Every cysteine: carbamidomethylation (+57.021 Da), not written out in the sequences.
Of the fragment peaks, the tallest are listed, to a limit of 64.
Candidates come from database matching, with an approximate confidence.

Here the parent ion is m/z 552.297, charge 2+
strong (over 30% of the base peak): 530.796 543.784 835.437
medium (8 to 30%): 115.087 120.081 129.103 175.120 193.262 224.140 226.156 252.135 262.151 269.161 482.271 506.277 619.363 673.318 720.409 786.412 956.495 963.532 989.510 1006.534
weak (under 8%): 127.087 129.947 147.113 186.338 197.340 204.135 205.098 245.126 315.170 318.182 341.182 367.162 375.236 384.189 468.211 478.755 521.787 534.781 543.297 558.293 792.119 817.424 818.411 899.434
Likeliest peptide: (+43.01)-PKDTLMISR (prob. 0.99)
Modified residues: carbamylation on the N-terminus | Calculated monoisotopic mass: 1102.5805 Da | Share of listed intensity explained: 54% | Observed mass: 1102.579 Da | Order not fixed by the main ion series: none
Peak identities:
175.12	y1
262.15	y2
375.24	y3
506.28	y4
619.36	y5
720.41	y6
835.44	y7
963.53	y8
482.27	y8²⁺
269.16	b2
384.19	b3
245.13	y2-NH3
817.42	y7-H2O
818.41	y7-NH3
252.14	b2-NH3
367.16	b3-NH3
468.21	b4-NH3
543.30	parent-H2O²⁺
543.78	parent-NH3²⁺

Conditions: Origin (species): Homo sapiens. Protease used: trypsin. Fragmentation type: HCD.